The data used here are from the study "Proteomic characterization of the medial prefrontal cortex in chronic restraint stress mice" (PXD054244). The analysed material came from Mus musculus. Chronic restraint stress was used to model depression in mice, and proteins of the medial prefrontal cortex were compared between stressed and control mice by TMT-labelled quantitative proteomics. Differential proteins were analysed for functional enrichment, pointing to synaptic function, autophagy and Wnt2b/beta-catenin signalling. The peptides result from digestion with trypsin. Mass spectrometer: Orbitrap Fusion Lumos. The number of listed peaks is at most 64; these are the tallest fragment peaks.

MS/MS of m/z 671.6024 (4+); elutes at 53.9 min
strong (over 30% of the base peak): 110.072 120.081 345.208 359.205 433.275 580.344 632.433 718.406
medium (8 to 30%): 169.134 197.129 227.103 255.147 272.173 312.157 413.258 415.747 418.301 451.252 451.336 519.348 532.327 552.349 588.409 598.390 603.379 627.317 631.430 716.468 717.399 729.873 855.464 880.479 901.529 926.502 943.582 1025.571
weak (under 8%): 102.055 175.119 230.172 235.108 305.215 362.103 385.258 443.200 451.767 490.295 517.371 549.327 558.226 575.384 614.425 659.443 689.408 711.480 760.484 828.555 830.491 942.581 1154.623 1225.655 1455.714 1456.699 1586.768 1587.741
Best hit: [+304.2071]-QFHLAPVMDDAEVAHWFLPR - 99%
Molecular formula: C119[13C]7H184N30[15N]2O31S; Mass error: +3.8 ppm; Share of listed intensity explained: 60%; Backbone bonds with an ion: 17 of 19; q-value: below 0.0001; Protein: Glycylpeptide N-tetradecanoyltransferase 2 (Nmt2, O70311); Position in protein: 392-411; Protein's organism: Mus musculus; Neutral mass: 2682.380 Da; Stretches of unproven order: P6-V7
Matched peaks: 102.06 = immonium E | 110.07 = immonium H | 120.08 = immonium F | 169.13 = internal PV-28 | 175.12 = y1 | 197.13 = internal PV | 255.15 = y2-17 | 272.17 = y2 | 305.22 = intact tag | 359.21 = b3^2 | 362.10 = internal MDD | 385.26 = y3 | 415.75 = b4^2 | 433.28 = b1 | 443.20 = internal PVMD | 532.33 = y4 | 549.33 = b7^2 | 552.35 = a2 | 558.23 = internal PVMDD | 580.34 = b2 | 689.41 = a3 | 717.40 = b3 | 718.41 = y5 | 729.87 = b10^2 | 830.49 = b4 | 855.46 = y6 | 901.53 = b5 | 926.50 = y7 | 1025.57 = y8 | 1154.62 = y9 | 1225.66 = y10 | 1455.71 = y12